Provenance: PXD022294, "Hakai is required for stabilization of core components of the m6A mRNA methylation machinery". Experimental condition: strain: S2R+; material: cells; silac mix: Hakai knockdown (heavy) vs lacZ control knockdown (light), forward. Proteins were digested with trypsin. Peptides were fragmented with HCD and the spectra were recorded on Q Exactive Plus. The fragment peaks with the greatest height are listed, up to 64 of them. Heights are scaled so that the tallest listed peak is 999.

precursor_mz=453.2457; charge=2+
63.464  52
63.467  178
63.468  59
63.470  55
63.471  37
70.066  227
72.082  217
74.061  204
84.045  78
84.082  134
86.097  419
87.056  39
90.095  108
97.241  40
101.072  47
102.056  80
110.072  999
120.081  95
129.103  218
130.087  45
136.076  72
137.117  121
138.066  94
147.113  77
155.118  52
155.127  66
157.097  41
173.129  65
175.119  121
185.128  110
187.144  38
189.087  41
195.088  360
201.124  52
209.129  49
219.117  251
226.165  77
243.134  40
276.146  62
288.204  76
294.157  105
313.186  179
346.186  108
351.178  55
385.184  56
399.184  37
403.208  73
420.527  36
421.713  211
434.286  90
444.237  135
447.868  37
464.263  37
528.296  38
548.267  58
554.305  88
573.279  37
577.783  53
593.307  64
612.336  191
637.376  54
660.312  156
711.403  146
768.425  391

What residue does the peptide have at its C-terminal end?
R (arginine).

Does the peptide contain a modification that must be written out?
Yes, modified as follows: a heavy SILAC label on R8.

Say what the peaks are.
185.128  y1 +R[Label:13C(6)15N(4)]
313.186  y2 +Q
612.336  y5 +GIE
711.403  y6 +V
768.425  y7 +G
195.088  b2 +HG
294.157  b3 +V
351.178  b4 +G
464.263  b5 +I
593.307  b6 +E
276.146  b3-H2O
444.237  precursor-H2O 2+
129.103  internal-GV-CO
157.097  internal-GV
243.134  internal-IE
72.082  Imm-V
84.045  Imm-E-H2O
86.097  Imm-L/I
101.072  Imm-Q
102.056  Imm-E
110.072  Imm-H

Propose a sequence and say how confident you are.
HGVGIEQR[Label:13C(6)15N(4)]
Confidence: very high, 99%

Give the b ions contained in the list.
b2, b3, b4, b5 and b6.